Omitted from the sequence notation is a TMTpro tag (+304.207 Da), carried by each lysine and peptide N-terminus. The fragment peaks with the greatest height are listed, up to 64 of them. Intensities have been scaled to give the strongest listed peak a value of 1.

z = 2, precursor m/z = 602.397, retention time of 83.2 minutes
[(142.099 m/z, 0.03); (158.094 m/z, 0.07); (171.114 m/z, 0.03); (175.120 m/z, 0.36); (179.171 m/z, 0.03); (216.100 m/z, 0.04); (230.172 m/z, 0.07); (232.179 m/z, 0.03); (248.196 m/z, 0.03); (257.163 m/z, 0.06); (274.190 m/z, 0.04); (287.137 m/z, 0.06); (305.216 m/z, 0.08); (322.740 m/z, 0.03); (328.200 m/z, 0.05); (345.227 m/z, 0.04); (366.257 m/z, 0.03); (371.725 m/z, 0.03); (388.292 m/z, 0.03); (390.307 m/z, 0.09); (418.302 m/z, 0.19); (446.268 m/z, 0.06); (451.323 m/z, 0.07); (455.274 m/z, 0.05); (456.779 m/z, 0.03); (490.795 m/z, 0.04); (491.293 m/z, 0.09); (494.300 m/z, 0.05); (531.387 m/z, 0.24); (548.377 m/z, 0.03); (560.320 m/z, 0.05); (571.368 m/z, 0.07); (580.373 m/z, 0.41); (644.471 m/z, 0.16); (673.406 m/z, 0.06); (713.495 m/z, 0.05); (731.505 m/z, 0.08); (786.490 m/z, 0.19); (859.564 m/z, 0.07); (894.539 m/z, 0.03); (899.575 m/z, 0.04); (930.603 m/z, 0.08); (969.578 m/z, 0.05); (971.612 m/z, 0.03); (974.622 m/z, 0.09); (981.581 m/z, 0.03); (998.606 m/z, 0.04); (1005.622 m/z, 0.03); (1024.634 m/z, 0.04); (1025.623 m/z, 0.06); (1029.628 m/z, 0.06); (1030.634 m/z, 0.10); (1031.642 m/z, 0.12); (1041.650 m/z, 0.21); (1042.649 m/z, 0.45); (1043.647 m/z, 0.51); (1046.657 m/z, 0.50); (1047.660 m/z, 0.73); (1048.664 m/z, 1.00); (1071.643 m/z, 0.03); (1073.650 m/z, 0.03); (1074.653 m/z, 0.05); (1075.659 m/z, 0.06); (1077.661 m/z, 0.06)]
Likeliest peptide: ILLSQAVR
Match confidence: 0.65
Other possibilities: LLISQAVR 0.35
I/L variants: identical fragment masses.
Labelled peaks for the first candidate: 158.094 (y1-NH3); 175.120 (y1); 257.163 (y2-NH3); 274.190 (y2); 287.137 (int SQA); 305.216 (tag ion); 328.200 (y3-NH3); 345.227 (y3); 390.307 (a1); 418.302 (b1); 455.274 (y4-H2O); 531.387 (b2); 560.320 (y5); 644.471 (b3); 673.406 (y6); 713.495 (b4-H2O); 731.505 (b4); 786.490 (y7); 859.564 (b5); 930.603 (b6)

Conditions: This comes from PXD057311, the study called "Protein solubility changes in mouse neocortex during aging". The biological material was derived from Mus musculus. Conditions of this sample: run type: fraction series; material: neocortex; fraction: basic pH fraction 30. Proteins were cut into peptides with trypsin. Instrument = Orbitrap Exploris 480; fragmentation = HCD.